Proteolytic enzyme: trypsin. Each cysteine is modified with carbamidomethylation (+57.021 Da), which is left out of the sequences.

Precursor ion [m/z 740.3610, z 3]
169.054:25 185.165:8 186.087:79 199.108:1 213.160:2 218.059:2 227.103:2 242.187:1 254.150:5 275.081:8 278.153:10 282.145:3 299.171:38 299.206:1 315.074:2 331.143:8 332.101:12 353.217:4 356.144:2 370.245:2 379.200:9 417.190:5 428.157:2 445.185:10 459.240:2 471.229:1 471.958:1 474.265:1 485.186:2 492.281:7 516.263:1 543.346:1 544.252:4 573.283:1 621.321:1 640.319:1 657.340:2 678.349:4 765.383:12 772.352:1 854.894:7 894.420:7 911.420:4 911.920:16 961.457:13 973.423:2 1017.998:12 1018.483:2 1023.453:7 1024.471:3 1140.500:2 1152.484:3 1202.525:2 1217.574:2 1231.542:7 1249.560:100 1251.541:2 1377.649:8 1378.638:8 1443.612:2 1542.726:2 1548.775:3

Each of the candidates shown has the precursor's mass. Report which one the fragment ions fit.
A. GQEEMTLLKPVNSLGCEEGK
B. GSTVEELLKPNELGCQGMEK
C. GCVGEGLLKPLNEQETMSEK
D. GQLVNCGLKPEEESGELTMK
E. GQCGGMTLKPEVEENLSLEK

D, peptide GQLVNCGLKPEEESGELTMK. Series b and y, matched ions: 1 for A, 0 for B, 1 for C, 13 for D and 1 for E.

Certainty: 99%
Interpreted peaks: y(2) at 278.153 | y(3) at 379.200 | y(4) at 492.281 | y(5) at 621.321 | y(6) at 678.349 | y(7) at 765.383 | y(8) at 894.420 | y(9) at 1023.453 | y(11) at 1249.560 | y(12) at 1377.649 | y(16)²⁺ at 911.420 | b(2) at 186.087 | b(3) at 299.171 | y(11)-H2O at 1231.542 | b(3)-NH3 at 282.145 | b(17)-H2O²⁺ at 911.920 | internal-LV-CO at 185.165 | internal-PE-CO at 199.108 | internal-LV at 213.160 | internal-CG at 218.059 | internal-PE at 227.103 | internal-LK at 242.187 | internal-NC at 275.081 | internal-GLK at 299.206 | internal-CGL at 331.143 | internal-NCG at 332.101 | internal-PEE at 356.144 | internal-NCGL at 445.185 | internal-CGLK at 459.240 | internal-PEEE at 485.186